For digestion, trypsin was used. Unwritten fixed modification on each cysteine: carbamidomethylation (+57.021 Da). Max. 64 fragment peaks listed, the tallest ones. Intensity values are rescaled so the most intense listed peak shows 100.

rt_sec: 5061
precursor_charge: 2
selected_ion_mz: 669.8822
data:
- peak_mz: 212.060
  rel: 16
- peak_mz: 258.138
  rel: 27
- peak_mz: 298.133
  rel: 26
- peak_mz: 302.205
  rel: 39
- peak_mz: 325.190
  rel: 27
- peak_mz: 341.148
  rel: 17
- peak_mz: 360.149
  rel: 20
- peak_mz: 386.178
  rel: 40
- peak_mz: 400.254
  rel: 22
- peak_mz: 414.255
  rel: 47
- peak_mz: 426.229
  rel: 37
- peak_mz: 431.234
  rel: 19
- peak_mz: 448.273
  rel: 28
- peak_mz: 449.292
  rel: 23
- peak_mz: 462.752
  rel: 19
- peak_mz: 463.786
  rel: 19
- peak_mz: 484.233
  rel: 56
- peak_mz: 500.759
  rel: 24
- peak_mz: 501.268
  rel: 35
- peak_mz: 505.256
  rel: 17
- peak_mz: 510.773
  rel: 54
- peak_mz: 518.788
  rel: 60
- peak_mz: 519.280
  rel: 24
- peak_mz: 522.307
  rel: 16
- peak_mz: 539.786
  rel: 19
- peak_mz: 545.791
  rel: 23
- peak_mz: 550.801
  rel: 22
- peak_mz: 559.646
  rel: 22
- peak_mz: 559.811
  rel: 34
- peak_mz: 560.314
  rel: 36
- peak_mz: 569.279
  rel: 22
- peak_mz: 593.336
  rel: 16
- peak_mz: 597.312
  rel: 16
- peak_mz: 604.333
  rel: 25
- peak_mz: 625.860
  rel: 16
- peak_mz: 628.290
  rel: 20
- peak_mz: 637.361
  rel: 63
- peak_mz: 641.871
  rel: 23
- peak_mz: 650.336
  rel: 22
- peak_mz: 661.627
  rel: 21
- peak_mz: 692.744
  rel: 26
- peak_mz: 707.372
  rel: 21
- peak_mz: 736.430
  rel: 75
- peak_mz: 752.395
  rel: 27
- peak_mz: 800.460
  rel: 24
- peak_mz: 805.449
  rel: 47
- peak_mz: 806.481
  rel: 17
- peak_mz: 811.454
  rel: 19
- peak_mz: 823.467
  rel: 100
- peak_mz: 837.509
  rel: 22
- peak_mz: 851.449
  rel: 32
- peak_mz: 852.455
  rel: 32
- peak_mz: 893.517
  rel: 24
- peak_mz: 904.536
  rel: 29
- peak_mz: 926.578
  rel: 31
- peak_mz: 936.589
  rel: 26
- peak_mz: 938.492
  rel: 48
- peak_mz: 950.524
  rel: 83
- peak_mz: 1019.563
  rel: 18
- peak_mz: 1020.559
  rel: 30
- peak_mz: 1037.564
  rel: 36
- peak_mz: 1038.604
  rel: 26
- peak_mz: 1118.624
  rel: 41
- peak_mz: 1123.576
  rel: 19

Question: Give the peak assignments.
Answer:
302.205 → y3 +VAI
837.509 → y8
936.589 → y9 +V
752.395 → b7
851.449 → b8 +V
426.229 → b8^2+
950.524 → b9 +V
1037.564 → b10 +S
519.280 → b10^2+
604.333 → b12^2+ +VA
298.133 → b3-H2O
484.233 → b5-H2O
597.312 → b6-H2O
1019.563 → b10-H2O
1118.624 → b11-H2O
559.811 → b11-H2O^2+
560.314 → b11-H2O^2+ M+1
852.455 → b8 M+1

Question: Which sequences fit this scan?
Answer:
1) DVTSVIHVVSVAI (very strong)

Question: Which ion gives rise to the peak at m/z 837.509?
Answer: m/z 837.509: y8, the last 8 residues (IHVVSVAI), charge 1+.

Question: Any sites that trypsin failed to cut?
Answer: No, none.

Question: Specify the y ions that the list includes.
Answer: y3, y8 and y9.

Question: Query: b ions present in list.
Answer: b7, b8, b9, b10 and b12.